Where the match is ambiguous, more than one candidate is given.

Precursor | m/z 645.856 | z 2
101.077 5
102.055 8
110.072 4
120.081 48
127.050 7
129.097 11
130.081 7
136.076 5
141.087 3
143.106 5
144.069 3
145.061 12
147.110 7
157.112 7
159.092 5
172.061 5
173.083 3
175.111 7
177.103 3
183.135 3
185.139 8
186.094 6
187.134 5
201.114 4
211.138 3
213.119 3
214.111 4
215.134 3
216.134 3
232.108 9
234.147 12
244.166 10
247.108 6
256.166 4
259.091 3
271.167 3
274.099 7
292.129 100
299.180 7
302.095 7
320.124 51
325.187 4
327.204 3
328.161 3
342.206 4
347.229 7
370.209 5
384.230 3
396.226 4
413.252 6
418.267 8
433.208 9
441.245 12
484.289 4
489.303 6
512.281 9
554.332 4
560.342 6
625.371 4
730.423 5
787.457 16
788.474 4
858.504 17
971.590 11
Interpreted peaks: 120.081 (immonium F), 145.061 (a1), 216.134 (y2-H2O), 234.147 (y2), 256.166 (internal-IAA), 292.129 (a2), 320.124 (b2), 327.204 (internal-IAAA), 347.229 (y3), 418.267 (y4), 433.208 (b3), 489.303 (y5), 560.342 (y6), 858.504 (y10), 971.590 (y11)
Sequence: (cam)-DFLAGGIAAAISK, moderate; alternatively D(cam)FLAGGIAAAISK, very weak
The fragments leave the site open.

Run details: Sample origin: Homo sapiens. Sample details: strain: U2OS; material: cells; genotype: stable expression of 3xFlag-tagged C3orf33; treatment: anti-Flag affinity purification; medium: DMEM high glucose with 10% FBS; extract: anti-Flag bead eluate (3xFlag peptide competition). Proteins were proteolysed with trypsin. Data were collected on Q Exactive.